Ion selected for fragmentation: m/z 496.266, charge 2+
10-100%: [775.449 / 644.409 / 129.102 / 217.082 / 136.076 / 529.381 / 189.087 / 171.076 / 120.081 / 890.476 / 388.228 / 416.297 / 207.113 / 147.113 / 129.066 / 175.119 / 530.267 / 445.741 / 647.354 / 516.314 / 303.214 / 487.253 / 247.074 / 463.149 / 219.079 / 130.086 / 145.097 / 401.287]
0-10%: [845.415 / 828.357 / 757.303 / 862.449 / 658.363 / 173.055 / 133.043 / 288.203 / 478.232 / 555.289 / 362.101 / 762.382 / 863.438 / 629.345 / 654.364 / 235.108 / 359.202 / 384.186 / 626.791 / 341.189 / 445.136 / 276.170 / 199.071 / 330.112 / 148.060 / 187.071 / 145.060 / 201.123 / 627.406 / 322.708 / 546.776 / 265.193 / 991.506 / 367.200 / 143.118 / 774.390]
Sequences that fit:
#1 TDMDIIRK: secure, 99%
Mods: none
Calculated mass: 990.5168 Da
Precursor neutral mass: 990.517 Da
Peptide ends: one end was not made by the enzyme
Stretches of unproven order: none
Ion assignments: 129.10 -> y1-H2O, 130.09 -> y1-NH3, 147.11 -> y1, 189.09 -> a2, 199.07 -> b2-H2O, 217.08 -> b2, 219.08 -> int(DM-CO), 247.07 -> int(DM), 265.19 -> y4++, 303.21 -> y2, 322.71 -> y5++, 330.11 -> b3-H2O, 362.10 -> int(DMD), 388.23 -> y6++, 416.30 -> y3, 445.14 -> b4-H2O, 445.74 -> y7++, 463.15 -> b4, 529.38 -> y4, 644.41 -> y5, 775.45 -> y6, 845.42 -> b7, 890.48 -> y7

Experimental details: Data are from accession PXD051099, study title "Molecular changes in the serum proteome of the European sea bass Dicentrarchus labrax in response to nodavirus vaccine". Sampled organism(s): Dicentrarchus labrax. Recorded for this sample: material: blood serum. The digesting enzyme was trypsin. Measurements were performed with Orbitrap Exploris 480 as the instrument.